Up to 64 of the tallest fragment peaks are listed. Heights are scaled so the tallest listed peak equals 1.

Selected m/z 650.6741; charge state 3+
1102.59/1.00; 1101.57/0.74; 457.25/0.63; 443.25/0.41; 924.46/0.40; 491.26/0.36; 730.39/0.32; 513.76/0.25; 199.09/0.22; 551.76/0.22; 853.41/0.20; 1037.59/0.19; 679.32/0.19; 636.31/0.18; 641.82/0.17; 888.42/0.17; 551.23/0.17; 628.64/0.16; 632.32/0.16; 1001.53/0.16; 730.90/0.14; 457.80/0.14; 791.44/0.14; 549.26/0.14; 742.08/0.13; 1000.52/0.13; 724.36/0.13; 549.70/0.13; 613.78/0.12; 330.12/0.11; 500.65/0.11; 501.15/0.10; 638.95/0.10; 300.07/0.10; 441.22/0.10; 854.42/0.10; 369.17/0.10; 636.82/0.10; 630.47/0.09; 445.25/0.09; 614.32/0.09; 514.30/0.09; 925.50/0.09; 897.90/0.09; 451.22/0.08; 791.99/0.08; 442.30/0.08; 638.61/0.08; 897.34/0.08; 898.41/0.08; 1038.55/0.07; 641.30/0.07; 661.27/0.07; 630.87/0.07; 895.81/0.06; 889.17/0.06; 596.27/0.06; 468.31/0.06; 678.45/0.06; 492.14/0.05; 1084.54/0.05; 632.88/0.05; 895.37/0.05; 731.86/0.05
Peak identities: 369.17 is y3, 451.22 is y4-NH3, 457.25 is b6²⁺, 468.31 is y4, 491.26 is b2, 492.14 is b2 13C, 513.76 is b7²⁺, 549.26 is b8²⁺, 596.27 is y5, 613.78 is b9²⁺, 636.31 is y11²⁺, 661.27 is b4-H2O, 679.32 is b4, 724.36 is y6, 730.39 is y13²⁺, 742.08 is b11²⁺, 791.44 is b12²⁺, 853.41 is y7, 854.42 is y7 13C, 888.42 is b14²⁺, 895.37 is b6-H2O, 924.46 is y8, 925.50 is y8 13C, 1037.59 is y9, 1038.55 is y9 13C
Candidates:
1) [TMTpro]-ADTSPHLAEQQVGHR - 99%
Chemical formula: C76[13C]7H133N25[15N]2O27
Share of listed intensity explained: 42%
Backbone bonds with an ion: 10 of 14
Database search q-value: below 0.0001
Source protein: Ornithine cyclodeaminase (KY5_3448c, A0A291QAB3)
Protein positions: 266-280
Organism: Streptomyces formicae

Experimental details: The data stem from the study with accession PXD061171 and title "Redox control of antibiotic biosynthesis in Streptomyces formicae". The origin of the sample is Streptomyces formicae. Conditions of this sample: material: whole-cell biomass; medium: SFM agar; time: 5 days growth. Protein cleavage by trypsin. Instrument: Orbitrap Eclipse (fragmentation by CID). Expect fragment mass errors of up to 0.5 m/z.